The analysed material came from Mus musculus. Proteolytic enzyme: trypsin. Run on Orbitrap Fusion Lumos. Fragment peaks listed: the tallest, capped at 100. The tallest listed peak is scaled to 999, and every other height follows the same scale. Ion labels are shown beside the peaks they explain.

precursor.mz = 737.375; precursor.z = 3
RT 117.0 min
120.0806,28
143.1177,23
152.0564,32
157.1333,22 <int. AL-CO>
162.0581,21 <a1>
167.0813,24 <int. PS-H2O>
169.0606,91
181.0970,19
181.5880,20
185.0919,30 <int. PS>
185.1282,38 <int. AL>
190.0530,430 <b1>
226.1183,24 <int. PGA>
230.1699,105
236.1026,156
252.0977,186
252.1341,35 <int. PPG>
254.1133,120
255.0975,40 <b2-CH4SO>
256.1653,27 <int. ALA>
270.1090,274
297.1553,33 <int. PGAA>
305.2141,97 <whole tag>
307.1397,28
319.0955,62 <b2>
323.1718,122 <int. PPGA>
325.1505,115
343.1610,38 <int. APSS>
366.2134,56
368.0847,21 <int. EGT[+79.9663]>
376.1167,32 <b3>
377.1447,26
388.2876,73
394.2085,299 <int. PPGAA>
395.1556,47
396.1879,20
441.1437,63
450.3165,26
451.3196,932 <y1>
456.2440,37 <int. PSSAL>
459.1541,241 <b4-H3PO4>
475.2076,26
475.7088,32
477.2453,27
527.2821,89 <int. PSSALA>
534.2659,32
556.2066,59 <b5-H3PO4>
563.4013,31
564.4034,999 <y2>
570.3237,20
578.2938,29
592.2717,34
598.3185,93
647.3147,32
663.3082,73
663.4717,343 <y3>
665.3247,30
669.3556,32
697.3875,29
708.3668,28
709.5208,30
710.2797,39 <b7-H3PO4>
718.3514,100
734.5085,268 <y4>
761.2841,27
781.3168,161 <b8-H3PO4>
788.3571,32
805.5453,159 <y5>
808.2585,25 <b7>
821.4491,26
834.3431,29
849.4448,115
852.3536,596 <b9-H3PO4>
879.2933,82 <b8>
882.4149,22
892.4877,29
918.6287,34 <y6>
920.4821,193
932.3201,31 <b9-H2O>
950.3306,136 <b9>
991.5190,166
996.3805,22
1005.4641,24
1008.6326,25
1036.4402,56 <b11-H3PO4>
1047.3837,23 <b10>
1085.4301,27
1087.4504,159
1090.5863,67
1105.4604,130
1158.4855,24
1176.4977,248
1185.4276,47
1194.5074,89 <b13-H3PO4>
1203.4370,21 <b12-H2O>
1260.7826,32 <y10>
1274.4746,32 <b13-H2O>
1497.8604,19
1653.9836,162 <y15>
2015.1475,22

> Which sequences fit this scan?
[+42.0106]-M[+15.9949]EGT[+79.9663]PPGAAPSSALAAVLK[+304.2071]
Certainty: firm

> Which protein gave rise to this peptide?
Deoxyhypusine synthase (Dhps, Q3TXU5), residues 1 to 19.

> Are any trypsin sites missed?
The peptide contains none.

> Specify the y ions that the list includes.
y1, y2, y3, y4, y5, y6, y10 and y15.